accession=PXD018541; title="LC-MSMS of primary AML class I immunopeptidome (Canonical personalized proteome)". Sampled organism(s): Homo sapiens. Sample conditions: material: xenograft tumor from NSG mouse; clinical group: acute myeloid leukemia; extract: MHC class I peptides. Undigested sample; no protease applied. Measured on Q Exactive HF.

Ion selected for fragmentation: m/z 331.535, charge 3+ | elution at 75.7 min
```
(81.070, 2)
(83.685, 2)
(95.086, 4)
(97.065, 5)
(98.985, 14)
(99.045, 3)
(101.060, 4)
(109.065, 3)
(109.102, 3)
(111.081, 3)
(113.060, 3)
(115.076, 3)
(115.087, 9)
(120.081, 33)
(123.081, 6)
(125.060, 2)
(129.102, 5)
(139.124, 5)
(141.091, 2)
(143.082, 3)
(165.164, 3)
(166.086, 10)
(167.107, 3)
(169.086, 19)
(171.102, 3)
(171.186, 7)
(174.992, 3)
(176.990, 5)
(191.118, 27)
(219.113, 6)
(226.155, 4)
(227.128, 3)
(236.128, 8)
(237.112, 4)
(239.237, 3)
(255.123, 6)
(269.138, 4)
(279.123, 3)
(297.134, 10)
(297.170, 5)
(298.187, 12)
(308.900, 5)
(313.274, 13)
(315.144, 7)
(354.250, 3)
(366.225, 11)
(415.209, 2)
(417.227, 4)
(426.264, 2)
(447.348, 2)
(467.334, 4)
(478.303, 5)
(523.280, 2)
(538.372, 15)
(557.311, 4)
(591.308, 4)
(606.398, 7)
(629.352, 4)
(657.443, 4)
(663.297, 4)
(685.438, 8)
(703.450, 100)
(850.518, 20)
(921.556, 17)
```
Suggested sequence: AAFPKKLAF, very strong, 99%
Calculated mass: 991.5855 Da | Explained intensity: 46% | Cleavages seen: 6 of 8 | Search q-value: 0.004 | Source protein: Vesicle-trafficking protein SEC22b (SEC22B, O75396) | Position in protein: 77-85 | Precursor neutral mass: 991.583 Da | Residues whose order the peaks leave open: K6-A8
Marked peaks:
```
(81.070, 2) (?)
(83.685, 2) (?)
(95.086, 4) (?)
(97.065, 5) (?)
(98.985, 14) (?)
(99.045, 3) (?)
(101.060, 4) (?)
(109.065, 3) (?)
(109.102, 3) (?)
(111.081, 3) (?)
(113.060, 3) (?)
(115.076, 3) (?)
(115.087, 9) (a2)
(120.081, 33) (imm(F))
(123.081, 6) (?)
(125.060, 2) (?)
(129.102, 5) (?)
(139.124, 5) (?)
(141.091, 2) (?)
(143.082, 3) (b2)
(165.164, 3) (?)
(166.086, 10) (y1)
(167.107, 3) (?)
(169.086, 19) (?)
(171.102, 3) (?)
(171.186, 7) (?)
(174.992, 3) (?)
(176.990, 5) (?)
(191.118, 27) (?)
(219.113, 6) (y2-H2O)
(226.155, 4) (?)
(227.128, 3) (?)
(236.128, 8) (?)
(237.112, 4) (?)
(239.237, 3) (?)
(255.123, 6) (?)
(269.138, 4) (?)
(279.123, 3) (?)
(297.134, 10) (?)
(297.170, 5) (?)
(298.187, 12) (?)
(308.900, 5) (?)
(313.274, 13) (?)
(315.144, 7) (?)
(354.250, 3) (PKK internal)
(366.225, 11) (?)
(415.209, 2) (?)
(417.227, 4) (?)
(426.264, 2) (?)
(447.348, 2) (?)
(467.334, 4) (PKKL internal)
(478.303, 5) (y4)
(523.280, 2) (?)
(538.372, 15) (PKKLA internal)
(557.311, 4) (?)
(591.308, 4) (?)
(606.398, 7) (y5)
(629.352, 4) (?)
(657.443, 4) (?)
(663.297, 4) (?)
(685.438, 8) (?)
(703.450, 100) (y6)
(850.518, 20) (y7)
(921.556, 17) (y8)
```